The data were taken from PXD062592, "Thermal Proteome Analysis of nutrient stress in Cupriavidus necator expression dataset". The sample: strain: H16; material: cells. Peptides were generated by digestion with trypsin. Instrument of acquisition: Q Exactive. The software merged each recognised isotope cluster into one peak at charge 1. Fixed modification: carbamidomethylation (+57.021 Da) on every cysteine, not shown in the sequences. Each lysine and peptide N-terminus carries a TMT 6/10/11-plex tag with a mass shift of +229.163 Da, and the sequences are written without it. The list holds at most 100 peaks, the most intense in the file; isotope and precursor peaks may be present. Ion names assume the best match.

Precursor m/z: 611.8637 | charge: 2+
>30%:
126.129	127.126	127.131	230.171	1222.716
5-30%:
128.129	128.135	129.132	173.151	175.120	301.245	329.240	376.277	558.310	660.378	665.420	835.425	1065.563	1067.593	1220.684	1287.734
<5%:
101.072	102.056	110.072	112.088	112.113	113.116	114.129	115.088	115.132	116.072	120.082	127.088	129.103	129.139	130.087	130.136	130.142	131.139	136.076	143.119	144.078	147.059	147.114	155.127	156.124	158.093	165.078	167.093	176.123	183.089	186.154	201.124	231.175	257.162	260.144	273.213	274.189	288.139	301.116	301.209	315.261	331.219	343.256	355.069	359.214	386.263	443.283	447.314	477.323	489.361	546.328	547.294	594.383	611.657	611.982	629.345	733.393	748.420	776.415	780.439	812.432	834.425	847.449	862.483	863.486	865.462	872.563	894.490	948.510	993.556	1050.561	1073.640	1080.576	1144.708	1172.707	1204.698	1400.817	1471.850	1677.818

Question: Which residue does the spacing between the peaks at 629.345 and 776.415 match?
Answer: For a gap of 147.070, the match is phenylalanine (F), with residue mass 147.068.

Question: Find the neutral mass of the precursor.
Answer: In daltons, 1221.713, from (m/z − 1.00728) × 2.

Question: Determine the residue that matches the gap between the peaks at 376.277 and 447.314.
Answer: The step is 71.037; alanine (A) has residue mass 71.037 and matches it.

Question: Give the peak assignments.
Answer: y1 +K (376.277); y2 +A (447.314); y3 +F (594.383); y4 +A (665.420); y6 +ND (894.490); b1 +V (329.240); b2 +N (443.283); b3 +D (558.310); b4 +A (629.345); b5 +F (776.415); b6 +A (847.449); a1 (301.245); a5 (748.420); p (1222.716); immonium F (120.082); cleaved tag (230.171); reporter ion (126.129); reporter ion (127.126); reporter ion (127.131); reporter ion (128.129); reporter ion (128.135); reporter ion (129.132); reporter ion (129.139); reporter ion (130.136); reporter ion (130.142); reporter ion (131.139); cleaved tag 13C (231.175)

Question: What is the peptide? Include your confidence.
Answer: VNDAFAK
Confidence: 0.99

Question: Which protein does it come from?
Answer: Trigger factor (tig, Q0KBK5), residues 260 to 266.